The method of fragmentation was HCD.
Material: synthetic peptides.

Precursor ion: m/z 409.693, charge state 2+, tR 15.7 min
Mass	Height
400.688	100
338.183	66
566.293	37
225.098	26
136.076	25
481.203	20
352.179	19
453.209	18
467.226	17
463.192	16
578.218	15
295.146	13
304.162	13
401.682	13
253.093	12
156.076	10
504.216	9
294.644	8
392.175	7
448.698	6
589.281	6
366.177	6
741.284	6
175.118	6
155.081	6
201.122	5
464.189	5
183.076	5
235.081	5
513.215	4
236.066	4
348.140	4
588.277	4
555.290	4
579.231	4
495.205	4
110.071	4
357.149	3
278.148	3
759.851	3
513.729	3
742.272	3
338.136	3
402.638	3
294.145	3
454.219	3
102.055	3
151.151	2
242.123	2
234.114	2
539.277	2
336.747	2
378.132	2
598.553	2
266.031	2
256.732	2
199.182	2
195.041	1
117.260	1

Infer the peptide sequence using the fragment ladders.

The precursor ion at m/z 409.693 carries charge 2+, so its neutral mass is 817.371 Da.

The y ladder begins at 19.018 (water plus a proton) and is read from the C-terminus:
y1 175.118: +156.100 = R
y2 338.183: +163.065 = Y
y3 453.209: +115.026 = D
y4 566.293: +113.084 = L/I
Remaining mass between the last y ion and MH+: 252.09 = a gap that may be D + H (this step gives no order)

b-ion ladder, read starting at the N-terminus, from a single proton (1.007):
b2 253.093: +252.086 = a gap that may be D + H (this step gives no order)
b3 366.177: +113.084 = L/I
b4 481.203: +115.026 = D
Whole peptide (MH+, less water) minus the last b ion: 319.17 = a gap that may be R + Y (this step gives no order)

Combined: [252.086 Da]LDYR. These steps give only the mass of each gap. L = Leu or Ile.

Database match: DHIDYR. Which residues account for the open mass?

DH accounts for the 252.086 gap (calc. 252.086).
Total: 817.372 Da calculated, 817.371 Da from the precursor.

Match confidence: 98%
Explained peaks:
110.071 H immonium
136.076 Y immonium
175.118 y1
225.098 a2
235.081 b2-H2O
253.093 b2
338.183 y2
352.179 y5^2
366.177 b3
400.688 prec-H2O^2
453.209 y3
463.192 b4-H2O
481.203 b4
566.293 y4